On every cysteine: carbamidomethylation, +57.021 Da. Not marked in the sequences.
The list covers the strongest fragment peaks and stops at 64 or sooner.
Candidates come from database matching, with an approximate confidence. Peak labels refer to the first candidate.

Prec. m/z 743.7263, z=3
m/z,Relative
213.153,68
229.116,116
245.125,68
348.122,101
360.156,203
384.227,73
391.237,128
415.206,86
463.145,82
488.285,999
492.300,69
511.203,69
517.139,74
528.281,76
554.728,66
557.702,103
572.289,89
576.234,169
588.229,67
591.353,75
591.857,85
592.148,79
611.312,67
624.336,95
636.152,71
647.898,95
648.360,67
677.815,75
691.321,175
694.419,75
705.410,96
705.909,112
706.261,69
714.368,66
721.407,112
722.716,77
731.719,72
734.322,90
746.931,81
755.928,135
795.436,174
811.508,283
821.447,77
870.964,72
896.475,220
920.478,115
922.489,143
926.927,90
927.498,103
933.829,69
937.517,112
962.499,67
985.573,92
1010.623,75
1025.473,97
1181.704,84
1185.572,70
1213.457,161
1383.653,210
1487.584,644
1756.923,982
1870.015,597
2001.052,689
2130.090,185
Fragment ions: y3 +PFK at 391.237; y4 +P at 488.285; y7 +PLL at 811.508; y9 +AK at 1010.623; y11 +NG at 1181.704; y11^2 at 591.353; y12^2 +I at 647.898; y13^2 +D at 705.410; y14^2 +T at 755.928; y15^2 +M at 821.447; y16 +D at 1756.923; y17 +I at 1870.015; y18 +M at 2001.052; y19 +E at 2130.090; b2 +VE at 229.116; b3 +M at 360.156; y14-18^2 at 746.931; int(PF) at 245.125; int(DMT) at 348.122; int(DMTD) at 463.145; y11^2 iso1 at 591.857; y13^2 iso1 at 705.909
Sequences that fit:
#1 VEMIDMTDINGAKPLLPPFK 99%
Precursor error: -0.6 ppm | Matched intensity: 54% | Observed mass: 2228.157 Da

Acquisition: The digest was prepared with trypsin. Instrument = timsTOF Pro.